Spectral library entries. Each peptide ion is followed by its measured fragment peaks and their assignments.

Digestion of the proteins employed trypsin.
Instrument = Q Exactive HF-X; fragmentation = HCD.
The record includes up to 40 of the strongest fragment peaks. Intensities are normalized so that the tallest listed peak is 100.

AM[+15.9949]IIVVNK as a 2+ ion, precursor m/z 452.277
102.057 22
116.072 14
120.083 11
129.104 42 y(1)-H2O
130.067 11
130.088 11 y(1)-NH3
138.057 58
143.083 15
147.115 19 y(1)
155.083 18 b(2)-CH4SO
159.094 18
161.094 17
171.079 49
175.121 31
185.167 40
189.089 21
202.056 21
213.090 11
213.163 12
219.083 43 b(2)
240.137 10
244.169 18
261.159 23 y(2)
293.194 30
300.124 19
326.248 12
358.213 11
360.229 19 y(3)
375.240 31
420.277 15 precursor-CH4SO++
459.298 18 y(4)
469.247 16
473.239 14
572.384 23 y(5)
585.380 100
659.327 12
685.471 27 y(6)
690.376 32
714.422 25
789.443 11
Est. probability: 99%